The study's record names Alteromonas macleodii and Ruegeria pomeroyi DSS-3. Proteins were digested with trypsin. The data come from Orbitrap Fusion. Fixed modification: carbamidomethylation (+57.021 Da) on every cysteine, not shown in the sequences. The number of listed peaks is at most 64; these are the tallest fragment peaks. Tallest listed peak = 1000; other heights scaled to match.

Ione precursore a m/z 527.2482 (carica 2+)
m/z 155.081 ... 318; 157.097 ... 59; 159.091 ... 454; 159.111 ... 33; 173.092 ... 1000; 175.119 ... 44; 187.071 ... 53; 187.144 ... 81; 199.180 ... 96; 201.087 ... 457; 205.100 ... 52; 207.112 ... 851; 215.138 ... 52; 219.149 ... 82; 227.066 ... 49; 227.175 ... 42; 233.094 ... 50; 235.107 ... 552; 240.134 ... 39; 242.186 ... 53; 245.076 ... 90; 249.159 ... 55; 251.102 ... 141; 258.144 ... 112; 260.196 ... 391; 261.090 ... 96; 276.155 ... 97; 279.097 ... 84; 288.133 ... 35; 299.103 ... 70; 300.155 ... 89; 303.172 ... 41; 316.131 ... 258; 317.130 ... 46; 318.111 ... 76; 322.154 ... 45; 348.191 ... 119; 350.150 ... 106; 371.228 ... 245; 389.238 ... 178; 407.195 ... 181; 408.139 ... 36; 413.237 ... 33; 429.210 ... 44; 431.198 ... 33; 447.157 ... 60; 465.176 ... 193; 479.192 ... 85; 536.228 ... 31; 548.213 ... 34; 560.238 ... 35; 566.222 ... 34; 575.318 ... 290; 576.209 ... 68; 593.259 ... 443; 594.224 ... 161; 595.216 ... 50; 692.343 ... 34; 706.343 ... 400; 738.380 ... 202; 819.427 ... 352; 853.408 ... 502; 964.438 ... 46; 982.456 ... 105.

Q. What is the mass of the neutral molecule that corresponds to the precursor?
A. Mass (neutral) 1052.482 Da, computed as (m/z − 1.00728) × 2.

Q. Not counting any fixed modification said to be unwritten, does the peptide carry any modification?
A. None to report.

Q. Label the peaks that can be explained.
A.
260.20 y2
389.24 y3
575.32 y4
738.38 y5
853.41 y6
982.46 y7
201.09 b2
242.19 y2-H2O
371.23 y3-H2O
964.44 y7-H2O
173.09 a2
408.14 internal EDY
429.21 internal WEL
465.18 internal DYW
479.19 internal YWE
159.09 immonium W

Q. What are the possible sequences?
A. AEDYWELK
ID confidence: 0.99
Alternative assignments: none
Probably co-isolated: AYLLGEMEK (2+), giving b2 235.11, y2 276.16, b3 348.19, y3 407.20, y5 593.26, y6 706.34, y7 819.43